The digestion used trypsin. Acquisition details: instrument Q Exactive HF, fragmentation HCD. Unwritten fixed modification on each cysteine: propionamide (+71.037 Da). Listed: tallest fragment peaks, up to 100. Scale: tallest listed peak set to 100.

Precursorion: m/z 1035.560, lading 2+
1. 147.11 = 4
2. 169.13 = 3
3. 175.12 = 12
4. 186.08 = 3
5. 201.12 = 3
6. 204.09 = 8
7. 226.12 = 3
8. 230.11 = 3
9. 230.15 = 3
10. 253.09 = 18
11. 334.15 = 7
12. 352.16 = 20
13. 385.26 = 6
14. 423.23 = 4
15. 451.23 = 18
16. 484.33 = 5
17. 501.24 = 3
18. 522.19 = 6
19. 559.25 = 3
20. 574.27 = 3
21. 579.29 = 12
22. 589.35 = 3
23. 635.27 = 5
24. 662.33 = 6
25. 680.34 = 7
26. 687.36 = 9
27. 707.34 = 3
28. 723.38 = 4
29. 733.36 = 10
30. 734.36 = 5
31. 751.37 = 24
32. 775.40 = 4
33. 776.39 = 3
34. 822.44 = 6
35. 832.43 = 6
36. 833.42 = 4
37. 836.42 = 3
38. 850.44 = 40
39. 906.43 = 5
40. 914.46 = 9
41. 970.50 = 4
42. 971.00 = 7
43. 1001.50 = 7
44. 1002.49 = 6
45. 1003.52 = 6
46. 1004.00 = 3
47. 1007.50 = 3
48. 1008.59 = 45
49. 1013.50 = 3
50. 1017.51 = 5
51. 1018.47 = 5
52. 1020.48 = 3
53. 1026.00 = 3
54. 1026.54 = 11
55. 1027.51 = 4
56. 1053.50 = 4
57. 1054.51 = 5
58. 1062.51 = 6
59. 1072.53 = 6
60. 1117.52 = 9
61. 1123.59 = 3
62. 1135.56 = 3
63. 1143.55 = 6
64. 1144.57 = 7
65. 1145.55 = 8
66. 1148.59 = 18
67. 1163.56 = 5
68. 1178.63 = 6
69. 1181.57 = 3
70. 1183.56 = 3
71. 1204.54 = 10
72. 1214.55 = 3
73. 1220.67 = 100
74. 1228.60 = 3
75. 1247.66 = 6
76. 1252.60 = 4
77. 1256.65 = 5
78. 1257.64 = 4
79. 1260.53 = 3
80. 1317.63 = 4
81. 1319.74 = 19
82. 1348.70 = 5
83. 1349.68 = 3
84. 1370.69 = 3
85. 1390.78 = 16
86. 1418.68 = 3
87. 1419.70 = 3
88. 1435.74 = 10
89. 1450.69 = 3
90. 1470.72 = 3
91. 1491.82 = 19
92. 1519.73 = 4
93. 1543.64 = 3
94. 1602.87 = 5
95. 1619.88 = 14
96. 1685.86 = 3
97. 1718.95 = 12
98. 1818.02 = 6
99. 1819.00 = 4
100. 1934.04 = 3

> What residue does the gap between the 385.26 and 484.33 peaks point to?
Delta = 99.07; match: valine (V) (residue mass 99.07).

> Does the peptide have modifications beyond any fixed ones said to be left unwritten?
No modifications to list.

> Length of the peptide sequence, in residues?
The peptide is 19 residues long.

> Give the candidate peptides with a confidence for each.
* HDVVQTAVPDGPLQEVPLR [high]

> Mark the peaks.
- y1, 175.12
- int(QT), 230.11
- b2, 253.09
- b3-H2O, 334.15
- b3, 352.16
- y3, 385.26
- a4, 423.23
- b4, 451.23
- y4, 484.33
- b5, 579.29
- b6-H2O, 662.33
- b6, 680.34
- a7, 723.38
- b7-H2O, 733.36
- b7, 751.37
- a8, 822.44
- b8-H2O, 832.43
- b8-NH3, 833.42
- b8, 850.44
- y9, 1008.59
- precursor-H2O 2+, 1026.54
- y11, 1220.67
- y12, 1319.74
- y13, 1390.78
- y14, 1491.82
- y15-NH3, 1602.87
- y15, 1619.88
- b16, 1685.86
- y16, 1718.95
- y17, 1818.02

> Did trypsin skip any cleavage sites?
None.

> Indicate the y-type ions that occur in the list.
y1, y3, y4, y9, y11, y12, y13, y14, y15, y16 and y17.